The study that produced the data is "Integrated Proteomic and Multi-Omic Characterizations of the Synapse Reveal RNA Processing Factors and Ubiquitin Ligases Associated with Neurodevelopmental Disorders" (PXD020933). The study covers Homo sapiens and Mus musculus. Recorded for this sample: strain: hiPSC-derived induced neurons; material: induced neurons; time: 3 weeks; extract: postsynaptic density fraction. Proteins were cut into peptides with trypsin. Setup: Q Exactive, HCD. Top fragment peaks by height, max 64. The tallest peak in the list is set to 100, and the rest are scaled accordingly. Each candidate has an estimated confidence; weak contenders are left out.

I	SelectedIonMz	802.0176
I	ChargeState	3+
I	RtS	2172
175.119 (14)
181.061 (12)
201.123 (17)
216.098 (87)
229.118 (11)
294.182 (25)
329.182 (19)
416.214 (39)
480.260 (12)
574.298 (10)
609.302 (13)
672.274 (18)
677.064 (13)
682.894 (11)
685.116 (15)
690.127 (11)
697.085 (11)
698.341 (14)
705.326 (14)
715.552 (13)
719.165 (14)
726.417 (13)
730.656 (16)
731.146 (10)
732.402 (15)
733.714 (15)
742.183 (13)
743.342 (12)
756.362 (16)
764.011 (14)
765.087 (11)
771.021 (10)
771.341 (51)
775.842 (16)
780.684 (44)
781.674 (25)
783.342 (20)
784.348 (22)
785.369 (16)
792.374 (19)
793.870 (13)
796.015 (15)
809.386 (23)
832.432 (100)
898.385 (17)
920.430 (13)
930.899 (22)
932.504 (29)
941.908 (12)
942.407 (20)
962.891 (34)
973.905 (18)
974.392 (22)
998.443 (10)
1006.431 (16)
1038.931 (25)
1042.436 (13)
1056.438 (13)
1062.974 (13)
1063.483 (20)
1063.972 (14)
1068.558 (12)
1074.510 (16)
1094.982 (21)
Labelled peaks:
ion	m/z
y2 +FK	294.182
y3 +W	480.260
y4 +E	609.302
y6 +AE	809.386
y8 +HQ	1074.510
y15 2+	973.905
y17 2+ +LE	1094.982
b2 +SQ	216.098
b3 +L	329.182
b16 2+	962.891
y15-CH4SO 2+	941.908
y17-CH4SO 2+	1062.974
p-CH4SO 3+	780.684
p-H2O 3+	796.015
y15-CH4SO 2+ M+1	942.407
y17-CH4SO 2+ M+1	1063.483
Best candidate: SQLESH[+57.0215]SDQNM[+15.9949]HQAEEWFK - 35%
Precursor neutral mass: 2403.031 Da